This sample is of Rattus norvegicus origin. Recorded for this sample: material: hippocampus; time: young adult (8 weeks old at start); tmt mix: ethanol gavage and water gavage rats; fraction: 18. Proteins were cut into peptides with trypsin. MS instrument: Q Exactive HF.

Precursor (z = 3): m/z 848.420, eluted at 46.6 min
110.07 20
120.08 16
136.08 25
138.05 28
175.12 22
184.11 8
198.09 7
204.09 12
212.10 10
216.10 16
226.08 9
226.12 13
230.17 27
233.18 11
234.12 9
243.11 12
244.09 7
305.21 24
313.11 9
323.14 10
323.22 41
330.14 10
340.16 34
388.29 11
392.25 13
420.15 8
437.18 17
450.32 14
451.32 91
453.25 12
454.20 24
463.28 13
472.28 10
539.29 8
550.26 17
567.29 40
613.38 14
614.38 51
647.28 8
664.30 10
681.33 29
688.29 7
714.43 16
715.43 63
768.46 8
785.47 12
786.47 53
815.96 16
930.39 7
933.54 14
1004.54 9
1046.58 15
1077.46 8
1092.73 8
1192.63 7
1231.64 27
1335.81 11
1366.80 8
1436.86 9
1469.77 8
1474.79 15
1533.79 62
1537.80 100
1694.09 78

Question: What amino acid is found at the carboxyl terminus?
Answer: Residue: lysine (K).

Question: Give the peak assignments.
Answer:
120.08 immonium F
136.08 immonium Y
184.11 a2
212.10 b2
305.21 whole tag
323.14 b3-NH3
330.14 internal SQN
340.16 b3
437.18 b4-NH3
451.32 y1
453.25 internal PQNI
454.20 b4
539.29 a5
550.26 b5-NH3
567.29 b5
614.38 y2
664.30 b6-NH3
681.33 b6
715.43 y3
768.46 y4-H2O
786.47 y4
933.54 y5

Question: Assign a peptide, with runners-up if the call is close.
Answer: NPQNINPSSSQNSQNFATYK(+304.21) 99%

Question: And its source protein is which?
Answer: Glutamate receptor 2 (Gria2, P19491), residues 851 to 870.

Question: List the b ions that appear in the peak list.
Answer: b2, b3, b4, b5 and b6.